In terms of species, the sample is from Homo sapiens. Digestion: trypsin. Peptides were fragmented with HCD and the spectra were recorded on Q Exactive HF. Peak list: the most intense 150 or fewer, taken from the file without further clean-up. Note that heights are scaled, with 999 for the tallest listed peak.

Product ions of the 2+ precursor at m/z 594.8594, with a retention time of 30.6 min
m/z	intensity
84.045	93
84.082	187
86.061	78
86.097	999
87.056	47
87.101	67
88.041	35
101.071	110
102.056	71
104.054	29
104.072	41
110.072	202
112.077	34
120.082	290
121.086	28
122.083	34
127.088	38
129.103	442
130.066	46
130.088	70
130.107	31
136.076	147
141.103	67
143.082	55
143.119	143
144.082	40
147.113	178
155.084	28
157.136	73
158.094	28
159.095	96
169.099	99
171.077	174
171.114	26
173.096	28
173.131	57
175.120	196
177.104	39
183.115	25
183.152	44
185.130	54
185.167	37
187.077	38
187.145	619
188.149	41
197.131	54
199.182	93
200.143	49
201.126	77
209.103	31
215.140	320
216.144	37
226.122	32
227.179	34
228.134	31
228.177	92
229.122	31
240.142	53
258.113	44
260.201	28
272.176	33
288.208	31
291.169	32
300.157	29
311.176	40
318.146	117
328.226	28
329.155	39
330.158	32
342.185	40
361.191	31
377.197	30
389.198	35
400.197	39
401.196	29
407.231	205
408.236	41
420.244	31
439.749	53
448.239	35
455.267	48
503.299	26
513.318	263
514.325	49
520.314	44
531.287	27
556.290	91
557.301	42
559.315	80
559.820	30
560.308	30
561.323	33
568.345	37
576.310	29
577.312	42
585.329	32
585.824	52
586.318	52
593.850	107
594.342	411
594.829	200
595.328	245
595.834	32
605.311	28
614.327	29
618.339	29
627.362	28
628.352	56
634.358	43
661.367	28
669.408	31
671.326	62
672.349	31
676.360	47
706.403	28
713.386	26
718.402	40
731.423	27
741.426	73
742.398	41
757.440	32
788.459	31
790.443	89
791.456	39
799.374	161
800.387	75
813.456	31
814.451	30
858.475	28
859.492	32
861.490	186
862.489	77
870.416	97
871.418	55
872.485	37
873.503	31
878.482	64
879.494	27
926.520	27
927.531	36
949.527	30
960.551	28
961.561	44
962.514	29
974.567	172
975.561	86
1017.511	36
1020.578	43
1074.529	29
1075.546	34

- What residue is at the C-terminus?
  Lysine, symbol K.

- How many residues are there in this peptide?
  Number of residues: 10.

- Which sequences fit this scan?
  #1 TLLAK[+27.9949]NLPYK 0.90

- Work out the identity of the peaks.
  84.082: K-NH3 immonium | 86.097: L/I immonium | 87.056: N immonium | 87.101: L/I immonium iso1 | 129.103: y1-H2O | 130.088: y1-NH3 | 130.107: y1-H2O iso1 | 136.076: Y immonium | 147.113: y1 | 187.145: a2 | 188.149: a2 iso1 | 197.131: b2-H2O | 215.140: b2 | 216.144: b2 iso1 | 328.226: b3 | 407.231: y3 | 408.236: y3 iso1 | 520.314: y4 | 634.358: y5 | 669.408: b6 | 790.443: y6 | 861.490: y7 | 862.489: y7 iso1 | 974.567: y8

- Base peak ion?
  That's L/I immonium at m/z 86.097, in other words the immonium ion of leucine or isoleucine.

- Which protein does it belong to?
  Nucleolin (NCL, P19338), residues 394 to 403.

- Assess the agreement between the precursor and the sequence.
  The mass error is +10.8 ppm, as the calculated m/z is 594.8530.

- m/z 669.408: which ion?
  The ion at m/z 669.408 is b6, corresponding to the first 6 residues (TLLAKN), charge 1+.